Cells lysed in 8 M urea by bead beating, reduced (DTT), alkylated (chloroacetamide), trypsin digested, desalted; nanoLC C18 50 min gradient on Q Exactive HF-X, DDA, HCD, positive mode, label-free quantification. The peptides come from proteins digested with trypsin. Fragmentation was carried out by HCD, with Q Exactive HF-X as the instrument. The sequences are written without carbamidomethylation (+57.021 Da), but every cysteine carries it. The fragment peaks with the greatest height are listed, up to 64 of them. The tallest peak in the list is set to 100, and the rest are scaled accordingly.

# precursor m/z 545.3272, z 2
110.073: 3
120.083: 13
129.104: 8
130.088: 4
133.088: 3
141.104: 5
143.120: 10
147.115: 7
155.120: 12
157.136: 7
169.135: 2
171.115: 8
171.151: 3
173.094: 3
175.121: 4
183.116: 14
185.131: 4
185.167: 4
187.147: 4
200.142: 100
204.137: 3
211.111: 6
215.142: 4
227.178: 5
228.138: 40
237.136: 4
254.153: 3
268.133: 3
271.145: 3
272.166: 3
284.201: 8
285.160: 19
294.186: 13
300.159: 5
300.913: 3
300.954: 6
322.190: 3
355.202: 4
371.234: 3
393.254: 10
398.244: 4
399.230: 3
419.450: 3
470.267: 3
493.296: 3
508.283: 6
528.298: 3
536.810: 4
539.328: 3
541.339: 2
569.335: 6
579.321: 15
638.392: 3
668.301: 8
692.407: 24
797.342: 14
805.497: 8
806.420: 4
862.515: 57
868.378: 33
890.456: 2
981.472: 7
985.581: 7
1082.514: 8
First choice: NLGLLADVFK [99%]
Elemental formula: C51H84N12O14
Precursor mass error: +15.5 ppm
Share of listed intensity explained: 66%
Cleavages seen: 8 of 9
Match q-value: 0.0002
Source protein: Amidophosphoribosyltransferase (purF, A0A1D2JZY7)
Position in protein: 57-66
Protein's organism: Brochothrix thermosphacta
Fragment ions: a2 200.142; y8 862.515; b2 228.138; y6 692.407; b3 285.160; y5 579.321; y2 294.186; immonium F 120.083; y3 393.254; int LG-CO 143.120; int LG 171.115; y7 805.497; y1-H2O 129.104; int LGL 284.201; int LA-CO 157.136; y1 147.115; y4 508.283; b2-NH3 211.111; int LAD 300.159; int LL 227.178; y1-NH3 130.088; int LA 185.131; parent-NH3²⁺ 536.810; b4 398.244; b3-NH3 268.133; int LADV 399.230